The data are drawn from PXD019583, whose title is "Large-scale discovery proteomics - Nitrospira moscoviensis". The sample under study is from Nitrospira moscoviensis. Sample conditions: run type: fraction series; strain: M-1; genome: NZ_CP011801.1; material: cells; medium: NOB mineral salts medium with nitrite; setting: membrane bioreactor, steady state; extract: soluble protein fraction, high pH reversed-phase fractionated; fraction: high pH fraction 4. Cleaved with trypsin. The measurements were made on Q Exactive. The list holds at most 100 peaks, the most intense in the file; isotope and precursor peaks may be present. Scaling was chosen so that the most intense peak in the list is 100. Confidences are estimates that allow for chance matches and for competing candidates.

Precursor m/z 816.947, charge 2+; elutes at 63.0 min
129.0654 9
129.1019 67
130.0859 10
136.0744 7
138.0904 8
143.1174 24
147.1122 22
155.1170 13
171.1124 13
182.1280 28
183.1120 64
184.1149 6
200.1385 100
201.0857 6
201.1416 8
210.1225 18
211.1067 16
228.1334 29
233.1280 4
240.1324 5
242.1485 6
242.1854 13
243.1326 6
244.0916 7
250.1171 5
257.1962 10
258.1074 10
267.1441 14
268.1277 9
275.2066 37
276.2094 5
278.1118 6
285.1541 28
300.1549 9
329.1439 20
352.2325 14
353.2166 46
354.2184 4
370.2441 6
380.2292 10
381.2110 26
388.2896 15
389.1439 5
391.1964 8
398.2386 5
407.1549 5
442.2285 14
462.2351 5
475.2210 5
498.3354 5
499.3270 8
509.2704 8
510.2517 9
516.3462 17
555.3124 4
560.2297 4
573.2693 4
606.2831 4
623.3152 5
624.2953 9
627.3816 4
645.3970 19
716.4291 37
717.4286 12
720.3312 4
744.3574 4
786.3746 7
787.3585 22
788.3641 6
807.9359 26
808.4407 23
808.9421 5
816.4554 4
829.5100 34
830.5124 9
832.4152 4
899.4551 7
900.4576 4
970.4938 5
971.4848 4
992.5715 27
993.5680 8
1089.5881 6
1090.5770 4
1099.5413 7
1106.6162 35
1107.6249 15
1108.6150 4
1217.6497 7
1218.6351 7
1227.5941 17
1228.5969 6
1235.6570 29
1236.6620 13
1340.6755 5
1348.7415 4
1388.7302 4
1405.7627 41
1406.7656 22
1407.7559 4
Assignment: QVGLENYLAEQIKK
Probability: 99%
Modifications: none; Calculated monoisotopic mass: 1631.8883 Da; Explained intensity: 81%; Bonds covered: 11 of 13; From protein: Bacterioferritin (bfrB, A0A0K2G8K8); Position in protein: 143-156; Observed mass: 1631.879 Da
Ion assignments: 200.1385 is a2; 129.1019 is y1-H2O; 1405.7627 is y12; 275.2066 is y2; 716.4291 is y6; 1106.6162 is y9; 829.5100 is y7; 228.1334 is b2; 1235.6570 is y10; 285.1541 is b3; 992.5715 is y8; 807.9359 is p-H2O 2+; 381.2110 is b4-NH3; 143.1174 is int GL-CO; 808.4407 is p-H2O 2+ iso1; 787.3585 is b7-NH3; 147.1122 is y1; 1406.7656 is y12 iso1; 329.1439 is int AEQ; 210.1225 is b2-H2O; 516.3462 is y4; 1227.5941 is b11-H2O; 211.1067 is b2-NH3; 388.2896 is y3; 1107.6249 is y9 iso1; 442.2285 is int LAEQ; 267.1441 is b3-H2O; 171.1124 is int GL; 242.1854 is int IK; 1236.6620 is y10 iso1; 717.4286 is y6 iso1; 258.1074 is int EQ; 130.0859 is y1-NH3; 380.2292 is b4-H2O; 257.1962 is y2-H2O; 510.2517 is b5-NH3; 300.1549 is int GLE; 624.2953 is b6-NH3; 268.1277 is b3-NH3; 830.5124 is y7 iso1; 993.5680 is y8 iso1; 391.1964 is int NYL; 201.1416 is a2 iso1; 499.3270 is y4-NH3; 509.2704 is b5-H2O; 786.3746 is b7-H2O; 1217.6497 is y10-H2O; 1099.5413 is b10-H2O; 1218.6351 is y10-NH3; 899.4551 is b8-H2O; 244.0916 is int EN; 136.0744 is imm. Y; 788.3641 is b7-NH3 iso1; 1228.5969 is b11-H2O iso1; 278.1118 is int NY; 1089.5881 is y9-NH3; 242.1485 is int QI; 201.0857 is int AE; 370.2441 is a4; 243.1326 is int LE; 407.1549 is int ENY; 623.3152 is b6-H2O; 1340.6755 is b12-H2O; 389.1439 is int ENY-H2O; 276.2094 is y2 iso1; 808.9421 is p-H2O 2+ iso2; 250.1171 is int NY-CO; 462.2351 is int NYLA; 398.2386 is b4; 970.4938 is b9-H2O; 498.3354 is y4-H2O; 900.4576 is b8-H2O iso1; 627.3816 is y5-H2O; 971.4848 is b9-NH3; 1348.7415 is y11; 1388.7302 is y12-NH3